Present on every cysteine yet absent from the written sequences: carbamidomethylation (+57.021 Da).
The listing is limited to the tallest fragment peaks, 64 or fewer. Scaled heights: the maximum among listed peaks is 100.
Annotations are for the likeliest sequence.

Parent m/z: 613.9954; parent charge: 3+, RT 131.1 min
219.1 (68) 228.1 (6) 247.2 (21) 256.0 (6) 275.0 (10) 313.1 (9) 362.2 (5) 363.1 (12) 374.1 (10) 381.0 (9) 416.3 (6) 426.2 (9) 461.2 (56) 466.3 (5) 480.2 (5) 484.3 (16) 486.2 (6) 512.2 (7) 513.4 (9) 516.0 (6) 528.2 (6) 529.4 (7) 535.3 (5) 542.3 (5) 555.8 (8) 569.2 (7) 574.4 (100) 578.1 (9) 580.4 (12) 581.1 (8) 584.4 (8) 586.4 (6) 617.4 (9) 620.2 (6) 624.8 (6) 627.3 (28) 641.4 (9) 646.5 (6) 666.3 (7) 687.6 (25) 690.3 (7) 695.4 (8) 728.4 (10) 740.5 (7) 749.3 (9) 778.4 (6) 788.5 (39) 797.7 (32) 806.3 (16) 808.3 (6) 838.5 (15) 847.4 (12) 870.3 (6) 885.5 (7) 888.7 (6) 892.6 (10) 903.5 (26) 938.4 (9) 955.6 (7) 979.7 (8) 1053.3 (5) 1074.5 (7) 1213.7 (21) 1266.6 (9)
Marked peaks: 275.0 y3 +AGK, 374.1 y4 +V, 461.2 y5 +S, 574.4 y6 +L, 687.6 y7 +L, 788.5 y8 +T, 903.5 y9 +D, 1213.7 y13, 797.7 y16²⁺ +DQH, 247.2 b2 +FV, 362.2 b3 +D, 627.3 b5 +QH, 363.1 b6²⁺ +P, 1266.6 b12, 690.3 b13²⁺ +L, 624.8 b12-H2O²⁺, 219.1 a2, 847.4 b17²⁺ or y17²⁺
Leading candidate: FVDQHPGGVDTLLSVAGK 0.99
Modifications: none; Precursor error: +6.4 ppm; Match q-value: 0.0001; Protein match: Cytochrome b5-like Heme/Steroid binding domain family protein (CGC20_7760, A0A3S7WQZ7); Protein positions: 34-51; Taxon: Leishmania donovani; Order taken from the database: F1-V2, Q4-H5, G7-V9, A16-K18

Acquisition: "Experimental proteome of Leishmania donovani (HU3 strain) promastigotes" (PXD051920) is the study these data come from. organism=Leishmania donovani. Sample conditions: strain: HU3; material: promastigote cells; time: mid-logarithmic growth phase; medium: RPMI with 10% fetal bovine serum and hemin. The proteins underwent trypsin digestion. Source instrument: LTQ Orbitrap Velos. Expect fragment mass errors of up to 0.5 m/z.